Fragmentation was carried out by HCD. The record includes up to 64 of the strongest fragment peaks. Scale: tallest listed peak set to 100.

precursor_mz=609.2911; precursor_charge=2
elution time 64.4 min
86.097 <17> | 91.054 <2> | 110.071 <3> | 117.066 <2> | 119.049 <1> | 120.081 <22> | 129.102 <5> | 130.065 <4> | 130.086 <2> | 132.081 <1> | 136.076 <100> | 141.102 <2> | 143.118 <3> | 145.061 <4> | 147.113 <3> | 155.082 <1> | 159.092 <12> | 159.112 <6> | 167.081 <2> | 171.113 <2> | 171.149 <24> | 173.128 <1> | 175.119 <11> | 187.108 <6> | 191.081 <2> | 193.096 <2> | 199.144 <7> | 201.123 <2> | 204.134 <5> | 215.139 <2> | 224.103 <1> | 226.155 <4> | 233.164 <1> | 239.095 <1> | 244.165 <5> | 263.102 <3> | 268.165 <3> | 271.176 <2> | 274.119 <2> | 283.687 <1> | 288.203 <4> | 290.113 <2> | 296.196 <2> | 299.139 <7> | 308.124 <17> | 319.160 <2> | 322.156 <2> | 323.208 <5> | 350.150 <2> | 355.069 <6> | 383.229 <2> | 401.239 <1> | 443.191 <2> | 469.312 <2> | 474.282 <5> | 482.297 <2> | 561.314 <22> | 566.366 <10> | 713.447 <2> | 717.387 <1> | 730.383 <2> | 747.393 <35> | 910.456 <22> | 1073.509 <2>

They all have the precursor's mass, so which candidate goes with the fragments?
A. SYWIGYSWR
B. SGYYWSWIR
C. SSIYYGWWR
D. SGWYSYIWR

B, i.e. SGYYWSWIR.

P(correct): 99%
What each peak is: {"136.076": "immonium Y", "747.393": "y5", "561.314": "y4", "910.456": "y6", "86.097": "immonium L/I", "308.124": "b3", "159.092": "immonium W", "175.119": "y1", "474.282": "y3", "288.203": "y2", "145.061": "b2", "271.176": "y2-NH3", "274.119": "WS internal", "322.156": "YW-CO internal", "350.150": "YW internal", "117.066": "a2", "290.113": "b3-H2O"}